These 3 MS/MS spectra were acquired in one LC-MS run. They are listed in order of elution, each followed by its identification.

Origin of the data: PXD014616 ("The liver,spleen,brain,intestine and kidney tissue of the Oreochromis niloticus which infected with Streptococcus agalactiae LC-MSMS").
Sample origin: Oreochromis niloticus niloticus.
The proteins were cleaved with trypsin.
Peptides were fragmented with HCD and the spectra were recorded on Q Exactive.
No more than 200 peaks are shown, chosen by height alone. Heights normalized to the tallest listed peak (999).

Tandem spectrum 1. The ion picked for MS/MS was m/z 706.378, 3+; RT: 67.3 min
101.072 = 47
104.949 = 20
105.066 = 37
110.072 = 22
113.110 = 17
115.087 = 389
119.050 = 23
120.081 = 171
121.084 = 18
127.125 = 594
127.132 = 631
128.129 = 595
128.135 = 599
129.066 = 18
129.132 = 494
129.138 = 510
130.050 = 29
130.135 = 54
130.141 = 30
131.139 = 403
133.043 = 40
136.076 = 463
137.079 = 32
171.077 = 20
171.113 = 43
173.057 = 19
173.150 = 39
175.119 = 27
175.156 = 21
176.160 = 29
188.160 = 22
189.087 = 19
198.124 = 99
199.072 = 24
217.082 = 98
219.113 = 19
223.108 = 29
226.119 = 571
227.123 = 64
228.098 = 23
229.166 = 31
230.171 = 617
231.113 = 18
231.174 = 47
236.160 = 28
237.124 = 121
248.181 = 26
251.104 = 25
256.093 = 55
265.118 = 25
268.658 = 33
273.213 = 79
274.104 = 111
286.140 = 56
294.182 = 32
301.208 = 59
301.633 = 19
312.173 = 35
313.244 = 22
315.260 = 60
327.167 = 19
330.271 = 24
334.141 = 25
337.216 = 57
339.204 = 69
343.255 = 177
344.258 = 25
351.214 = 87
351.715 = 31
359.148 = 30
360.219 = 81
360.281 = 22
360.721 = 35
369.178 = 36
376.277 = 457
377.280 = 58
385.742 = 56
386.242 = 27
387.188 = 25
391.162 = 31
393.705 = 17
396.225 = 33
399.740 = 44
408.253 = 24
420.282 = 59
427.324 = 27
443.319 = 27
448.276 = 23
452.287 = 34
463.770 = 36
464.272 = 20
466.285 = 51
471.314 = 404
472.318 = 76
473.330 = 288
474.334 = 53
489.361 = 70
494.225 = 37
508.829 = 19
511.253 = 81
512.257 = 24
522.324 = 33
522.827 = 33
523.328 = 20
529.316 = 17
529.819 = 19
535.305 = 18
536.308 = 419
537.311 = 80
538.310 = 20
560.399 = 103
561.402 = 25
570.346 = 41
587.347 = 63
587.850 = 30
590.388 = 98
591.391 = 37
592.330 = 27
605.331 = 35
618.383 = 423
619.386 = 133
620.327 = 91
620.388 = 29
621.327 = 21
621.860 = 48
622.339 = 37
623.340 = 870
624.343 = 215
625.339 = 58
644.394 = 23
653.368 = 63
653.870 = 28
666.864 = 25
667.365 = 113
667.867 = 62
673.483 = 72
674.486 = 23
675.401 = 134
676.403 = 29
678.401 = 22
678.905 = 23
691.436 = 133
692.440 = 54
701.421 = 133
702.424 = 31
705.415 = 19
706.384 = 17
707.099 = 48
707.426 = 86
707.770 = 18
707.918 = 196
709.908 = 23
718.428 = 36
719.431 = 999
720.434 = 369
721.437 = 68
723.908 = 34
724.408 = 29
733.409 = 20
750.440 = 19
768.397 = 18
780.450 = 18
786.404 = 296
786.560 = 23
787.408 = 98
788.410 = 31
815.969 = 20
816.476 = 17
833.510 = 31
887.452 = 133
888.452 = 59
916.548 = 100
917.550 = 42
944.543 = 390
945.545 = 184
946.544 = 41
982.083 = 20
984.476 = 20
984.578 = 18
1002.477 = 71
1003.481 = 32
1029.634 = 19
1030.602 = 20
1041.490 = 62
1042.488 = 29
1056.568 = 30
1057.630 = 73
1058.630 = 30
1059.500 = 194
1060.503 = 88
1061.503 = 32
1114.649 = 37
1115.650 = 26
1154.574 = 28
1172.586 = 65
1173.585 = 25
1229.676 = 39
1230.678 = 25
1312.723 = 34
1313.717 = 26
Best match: [+229.1629]-LQFTPQLGDTYSC[+57.0215]K[+229.1629] isolated at M+1
Reliability: high, 99%
Not ruled out: none found
Bond coverage: 12 of 13
Fragment annotation: 376.277 is y1, 536.308 is y2, 268.658 is y2++, 623.340 is y3, 312.173 is y3++, 786.404 is y4, 393.705 is y4++, 887.452 is y5, 1002.477 is y6, 1059.500 is y7, 1172.586 is y8, 343.255 is b1, 471.314 is b2, 618.383 is b3, 719.431 is b4, 944.543 is b6, 1057.630 is b7, 1114.649 is b8, 1229.676 is b9, 605.331 is y3-H2O, 768.397 is y4-H2O, 984.476 is y6-H2O, 1041.490 is y7-H2O, 1154.574 is y8-H2O, 701.421 is b4-H2O, 1312.723 is b10-H2O, 315.260 is a1, 443.319 is a2, 590.388 is a3, 691.436 is a4, 916.548 is a6, 1029.634 is a7, 171.113 is int(LG), 173.057 is int(GD), 189.087 is int(DT-CO), 198.124 is int(PQ-CO), 199.072 is int(DT-H2O), 217.082 is int(DT), 223.108 is int(YS-CO), 226.119 is int(PQ), 237.124 is int(TY-CO), 251.104 is int(YS), 256.093 is int(GDT-H2O), 265.118 is int(TY), 274.104 is int(GDT), 286.140 is int(LGD), 327.167 is int(TPQ), 339.204 is int(PQL), 387.188 is int(LGDT), 396.225 is int(PQLG), 511.253 is int(PQLGD), 101.072 is Q immonium, 120.081 is F immonium, 133.043 is C(cam) immonium, 136.076 is Y immonium, 230.171 is whole tag, 127.125 is tag reporter, 127.132 is tag reporter, 128.129 is tag reporter, 128.135 is tag reporter, 129.132 is tag reporter, 129.138 is tag reporter, 130.135 is tag reporter, 130.141 is tag reporter, 131.139 is tag reporter, 121.084 is F immonium 13C, 137.079 is Y immonium 13C, 227.123 is int(PQ) 13C, 231.174 is whole tag 13C, 344.258 is b1 13C, 377.280 is y1 13C, 472.318 is b2 13C, 512.257 is int(PQLGD) 13C, 537.311 is y2 13C, 538.310 is y2 13C2, 591.391 is a3 13C, 619.386 is b3 13C, 620.388 is b3 13C2, 624.343 is y3 13C, 692.440 is a4 13C, 702.424 is b4-H2O 13C, 720.434 is b4 13C, 721.437 is b4 13C2, 787.408 is y4 13C, 788.410 is y4 13C2, 888.452 is y5 13C, 917.550 is a6 13C, 945.545 is b6 13C, 946.544 is b6 13C2, 1003.481 is y6 13C, 1042.488 is y7-H2O 13C, 1058.630 is b7 13C, 1060.503 is y7 13C, 1061.503 is y7 13C2, 1115.650 is b8 13C, 1173.585 is y8 13C, 1230.678 is b9 13C, 1313.717 is b10-H2O 13C

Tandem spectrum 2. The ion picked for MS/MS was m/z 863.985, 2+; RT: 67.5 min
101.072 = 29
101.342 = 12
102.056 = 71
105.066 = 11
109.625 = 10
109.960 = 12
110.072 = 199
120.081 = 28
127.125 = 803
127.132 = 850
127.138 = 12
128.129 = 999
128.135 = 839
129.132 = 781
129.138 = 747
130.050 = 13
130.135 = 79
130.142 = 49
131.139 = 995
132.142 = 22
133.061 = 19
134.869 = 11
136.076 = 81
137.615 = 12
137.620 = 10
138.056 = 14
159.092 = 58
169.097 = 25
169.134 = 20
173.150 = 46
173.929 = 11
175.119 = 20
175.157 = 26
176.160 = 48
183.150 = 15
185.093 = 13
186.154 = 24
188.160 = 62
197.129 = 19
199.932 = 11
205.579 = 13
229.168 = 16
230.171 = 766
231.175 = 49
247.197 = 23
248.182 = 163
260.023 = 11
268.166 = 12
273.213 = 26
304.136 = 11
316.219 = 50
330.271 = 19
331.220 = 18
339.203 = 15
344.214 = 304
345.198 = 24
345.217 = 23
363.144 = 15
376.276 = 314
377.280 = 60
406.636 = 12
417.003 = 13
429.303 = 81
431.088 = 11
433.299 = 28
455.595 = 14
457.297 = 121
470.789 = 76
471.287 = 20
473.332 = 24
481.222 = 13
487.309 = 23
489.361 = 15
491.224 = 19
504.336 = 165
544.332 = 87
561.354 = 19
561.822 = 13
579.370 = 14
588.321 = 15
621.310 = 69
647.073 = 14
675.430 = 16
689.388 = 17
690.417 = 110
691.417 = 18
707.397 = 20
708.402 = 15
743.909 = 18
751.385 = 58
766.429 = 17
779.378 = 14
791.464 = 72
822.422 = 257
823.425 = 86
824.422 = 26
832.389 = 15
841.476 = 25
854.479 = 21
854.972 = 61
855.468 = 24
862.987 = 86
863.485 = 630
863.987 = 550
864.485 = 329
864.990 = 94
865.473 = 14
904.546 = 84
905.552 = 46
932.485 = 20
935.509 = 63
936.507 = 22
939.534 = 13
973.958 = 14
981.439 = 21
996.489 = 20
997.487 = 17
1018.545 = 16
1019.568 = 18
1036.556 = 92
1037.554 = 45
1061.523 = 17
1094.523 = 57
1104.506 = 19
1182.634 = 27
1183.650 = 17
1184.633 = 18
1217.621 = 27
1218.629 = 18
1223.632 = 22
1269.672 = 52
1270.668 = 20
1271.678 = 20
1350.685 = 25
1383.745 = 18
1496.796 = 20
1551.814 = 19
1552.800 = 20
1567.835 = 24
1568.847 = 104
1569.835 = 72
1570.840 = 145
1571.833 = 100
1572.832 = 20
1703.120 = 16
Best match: [+229.1629]-NLSYDLTWQK[+229.1629] isolated at M+1
Reliability: high, 99%
Not ruled out: none found
Bond coverage: 9 of 9 | Source protein: Myelin expression factor 2 (MYEF2, A0A669C2W9)
Fragment annotation: 376.276 is y1, 504.336 is y2, 690.417 is y3, 791.464 is y4, 904.546 is y5, 1019.568 is y6, 1182.634 is y7, 1269.672 is y8, 344.214 is b1, 457.297 is b2, 544.332 is b3, 707.397 is b4, 822.422 is b5, 935.509 is b6, 1036.556 is b7, 1350.685 is b9, 487.309 is y2-NH3, 689.388 is b4-H2O, 1018.545 is b7-H2O, 316.219 is a1, 429.303 is a2, 854.479 is parent-H2O++, 854.972 is parent-NH3++, 863.485 is parent++, 101.072 is Q immonium, 136.076 is Y immonium, 159.092 is W immonium, 230.171 is whole tag, 127.125 is tag reporter, 127.132 is tag reporter, 127.138 is tag reporter, 128.129 is tag reporter, 128.135 is tag reporter, 129.132 is tag reporter, 129.138 is tag reporter, 130.135 is tag reporter, 130.142 is tag reporter, 131.139 is tag reporter, 132.142 is tag reporter 13C, 231.175 is whole tag 13C, 345.217 is b1 13C, 377.280 is y1 13C, 691.417 is y3 13C, 708.402 is b4 13C, 823.425 is b5 13C, 824.422 is b5 13C2, 855.468 is parent-NH3++ 13C, 863.987 is parent++ 13C, 864.485 is parent++ 13C2, 864.990 is parent++ 13C3, 905.552 is y5 13C, 936.507 is b6 13C, 1037.554 is b7 13C, 1270.668 is y8 13C, 1271.678 is y8 13C2

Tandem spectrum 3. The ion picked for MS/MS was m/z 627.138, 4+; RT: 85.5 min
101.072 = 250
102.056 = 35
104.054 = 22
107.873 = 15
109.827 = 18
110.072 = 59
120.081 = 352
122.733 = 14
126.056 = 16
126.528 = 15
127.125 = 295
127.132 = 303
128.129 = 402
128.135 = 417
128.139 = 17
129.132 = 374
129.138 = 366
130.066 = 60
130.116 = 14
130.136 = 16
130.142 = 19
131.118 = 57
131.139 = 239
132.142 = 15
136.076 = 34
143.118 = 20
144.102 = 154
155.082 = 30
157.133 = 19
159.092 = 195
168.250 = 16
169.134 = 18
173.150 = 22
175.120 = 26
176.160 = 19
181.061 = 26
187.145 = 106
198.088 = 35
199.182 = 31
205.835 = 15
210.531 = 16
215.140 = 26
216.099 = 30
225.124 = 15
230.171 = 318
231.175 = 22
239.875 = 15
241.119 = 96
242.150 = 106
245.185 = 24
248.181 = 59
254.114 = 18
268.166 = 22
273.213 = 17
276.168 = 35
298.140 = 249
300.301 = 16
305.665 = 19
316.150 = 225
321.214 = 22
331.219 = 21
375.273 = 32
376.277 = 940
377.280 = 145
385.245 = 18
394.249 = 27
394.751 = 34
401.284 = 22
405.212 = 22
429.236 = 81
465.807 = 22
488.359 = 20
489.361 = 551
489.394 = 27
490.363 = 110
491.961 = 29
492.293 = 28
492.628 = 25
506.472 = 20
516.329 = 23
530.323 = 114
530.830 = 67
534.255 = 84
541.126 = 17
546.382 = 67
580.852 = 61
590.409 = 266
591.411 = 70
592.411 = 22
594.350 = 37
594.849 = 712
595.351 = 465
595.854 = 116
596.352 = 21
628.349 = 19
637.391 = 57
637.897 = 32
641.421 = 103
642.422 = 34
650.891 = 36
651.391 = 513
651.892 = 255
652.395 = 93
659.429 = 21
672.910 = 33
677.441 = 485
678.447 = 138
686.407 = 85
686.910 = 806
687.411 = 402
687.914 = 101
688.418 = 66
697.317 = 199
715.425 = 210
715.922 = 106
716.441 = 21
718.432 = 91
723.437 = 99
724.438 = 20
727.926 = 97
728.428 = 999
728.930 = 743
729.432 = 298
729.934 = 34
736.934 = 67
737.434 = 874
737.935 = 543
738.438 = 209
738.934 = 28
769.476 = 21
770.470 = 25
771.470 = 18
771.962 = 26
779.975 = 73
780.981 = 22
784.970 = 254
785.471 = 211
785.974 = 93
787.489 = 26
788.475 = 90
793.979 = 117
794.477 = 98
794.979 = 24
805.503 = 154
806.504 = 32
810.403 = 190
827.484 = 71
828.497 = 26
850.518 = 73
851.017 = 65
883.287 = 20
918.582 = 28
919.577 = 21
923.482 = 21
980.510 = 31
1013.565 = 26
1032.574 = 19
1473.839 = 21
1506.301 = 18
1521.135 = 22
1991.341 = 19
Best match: [+229.1629]-TLK[+229.1629]EEEIATILQSTLK[+229.1629] isolated at M+1
Reliability: high, 99%
Not ruled out: none found
Bond coverage: 14 of 15 | Source protein: non-specific serine/threonine protein kinase (LOC100695319, I3JCW2)
Fragment annotation: 376.277 is y1, 489.361 is y2, 245.185 is y2++, 590.409 is y3, 677.441 is y4, 805.503 is y5, 918.582 is y6, 723.437 is y11++, 331.219 is b1, 401.284 is b3++, 465.807 is b4++, 530.323 is b5++, 594.849 is b6++, 651.391 is b7++, 686.910 is b8++, 737.434 is b9++, 793.979 is b10++, 850.518 is b11++, 659.429 is y4-H2O, 787.489 is y5-H2O, 788.475 is y5-NH3, 394.249 is y5-H2O++, 728.428 is b9-H2O++, 784.970 is b10-H2O++, 187.145 is int(TI-CO), 198.088 is int(QS-H2O), 215.140 is int(TI), 216.099 is int(QS), 242.150 is int(LQ), 729.432 is int(LK[+229.1629]EE), 101.072 is Q immonium, 102.056 is E immonium, 230.171 is whole tag, 127.125 is tag reporter, 127.132 is tag reporter, 128.129 is tag reporter, 128.135 is tag reporter, 128.139 is tag reporter, 129.132 is tag reporter, 129.138 is tag reporter, 130.136 is tag reporter, 130.142 is tag reporter, 131.139 is tag reporter, 132.142 is tag reporter 13C, 231.175 is whole tag 13C, 377.280 is y1 13C, 394.751 is y5-H2O++ 13C, 490.363 is y2 13C, 530.830 is b5++ 13C, 591.411 is y3 13C, 592.411 is y3 13C2, 595.351 is b6++ 13C, 595.854 is b6++ 13C2, 596.352 is b6++ 13C3, 651.892 is b7++ 13C, 652.395 is b7++ 13C2, 678.447 is y4 13C, 687.411 is b8++ 13C, 687.914 is b8++ 13C2, 688.418 is b8++ 13C3, 728.930 is b9-H2O++ 13C, 737.935 is b9++ 13C, 738.438 is b9++ 13C2, 738.934 is b9++ 13C3, 785.471 is b10-H2O++ 13C, 785.974 is b10-H2O++ 13C2, 794.477 is b10++ 13C, 794.979 is b10++ 13C2, 806.504 is y5 13C, 851.017 is b11++ 13C, 919.577 is y6 13C